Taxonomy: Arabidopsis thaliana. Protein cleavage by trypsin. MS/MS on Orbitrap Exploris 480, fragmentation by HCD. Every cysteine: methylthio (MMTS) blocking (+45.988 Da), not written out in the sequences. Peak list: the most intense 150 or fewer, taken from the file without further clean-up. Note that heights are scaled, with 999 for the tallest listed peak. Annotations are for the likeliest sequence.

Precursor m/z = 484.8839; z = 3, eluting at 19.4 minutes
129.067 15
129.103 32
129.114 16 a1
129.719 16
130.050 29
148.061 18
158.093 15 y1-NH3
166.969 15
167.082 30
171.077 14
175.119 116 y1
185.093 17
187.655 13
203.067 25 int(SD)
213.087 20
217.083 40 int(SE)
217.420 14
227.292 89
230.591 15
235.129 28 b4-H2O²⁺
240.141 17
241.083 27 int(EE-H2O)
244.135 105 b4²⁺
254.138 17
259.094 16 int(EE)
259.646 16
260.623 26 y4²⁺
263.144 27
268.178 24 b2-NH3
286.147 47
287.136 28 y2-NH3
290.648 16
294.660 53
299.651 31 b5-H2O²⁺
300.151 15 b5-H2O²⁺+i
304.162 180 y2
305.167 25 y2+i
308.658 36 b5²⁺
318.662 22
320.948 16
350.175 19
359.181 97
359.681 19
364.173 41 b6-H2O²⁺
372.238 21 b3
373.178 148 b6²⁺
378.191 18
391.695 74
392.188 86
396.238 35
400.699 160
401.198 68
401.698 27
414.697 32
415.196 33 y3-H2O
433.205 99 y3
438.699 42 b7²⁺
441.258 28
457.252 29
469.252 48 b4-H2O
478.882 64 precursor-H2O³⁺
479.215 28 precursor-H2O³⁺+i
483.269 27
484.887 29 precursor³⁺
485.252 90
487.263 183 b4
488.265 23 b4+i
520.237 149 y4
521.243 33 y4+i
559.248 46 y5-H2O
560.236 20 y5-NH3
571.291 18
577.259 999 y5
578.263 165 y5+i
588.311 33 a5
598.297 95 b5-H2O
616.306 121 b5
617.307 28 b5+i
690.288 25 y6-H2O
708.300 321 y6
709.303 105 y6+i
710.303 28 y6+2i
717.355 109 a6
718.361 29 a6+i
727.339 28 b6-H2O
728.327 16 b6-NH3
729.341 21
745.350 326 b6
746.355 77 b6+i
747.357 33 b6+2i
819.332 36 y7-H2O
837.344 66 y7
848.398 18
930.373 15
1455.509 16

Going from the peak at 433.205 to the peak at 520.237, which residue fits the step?
Peak-to-peak difference 87.032; matches serine (S), residue mass 87.032.

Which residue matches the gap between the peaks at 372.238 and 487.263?
For a gap of 115.025, the match is aspartate (D), with residue mass 115.027.

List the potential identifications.
RKSDEEMGSEER [0.99]

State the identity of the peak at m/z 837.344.
m/z: 837.344 | Ion: y7 | Description: the last 7 residues (EMGSEER), charge 1+

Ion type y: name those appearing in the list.
y1, y2, y3, y4, y5, y6 and y7.